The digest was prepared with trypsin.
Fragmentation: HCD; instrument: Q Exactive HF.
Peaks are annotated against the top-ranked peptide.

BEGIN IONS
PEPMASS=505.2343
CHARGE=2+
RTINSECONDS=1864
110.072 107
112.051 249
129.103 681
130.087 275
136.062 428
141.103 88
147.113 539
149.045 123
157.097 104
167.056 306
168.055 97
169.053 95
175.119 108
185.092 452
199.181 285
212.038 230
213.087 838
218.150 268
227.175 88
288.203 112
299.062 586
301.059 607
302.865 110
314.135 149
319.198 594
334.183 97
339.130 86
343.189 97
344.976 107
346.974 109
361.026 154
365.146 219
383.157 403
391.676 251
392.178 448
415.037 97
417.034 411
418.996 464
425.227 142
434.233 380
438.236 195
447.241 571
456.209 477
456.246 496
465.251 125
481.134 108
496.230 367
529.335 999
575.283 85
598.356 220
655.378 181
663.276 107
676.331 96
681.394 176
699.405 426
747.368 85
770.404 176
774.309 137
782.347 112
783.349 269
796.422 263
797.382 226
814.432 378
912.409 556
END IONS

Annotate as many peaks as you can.
y1+ +K at 147.113 | y2+ +A at 218.150 | y3+ +T at 319.198 | y5+ +PI at 529.335 | y7+ +TS(ph) at 797.382 | y8+ +D at 912.409 | b2+ +PD at 213.087 | b3+ +T at 314.135 | b4+ +S(ph) at 481.134 | y1-H2O+ at 129.103 | y1-NH3+ at 130.087 | y6-H3PO4+ at 598.356 | y7-H3PO4+ at 699.405 | y8-H3PO4+ at 814.432 | b4-H3PO4+ at 383.157 | b7-H2O+ at 774.309 | a2+ at 185.092 | p-H3PO4++ at 456.246 | p-H2O++ at 496.230

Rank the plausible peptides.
{"PDTS(ph)PITAK": "secure"}

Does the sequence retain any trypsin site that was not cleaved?
No missed cleavages.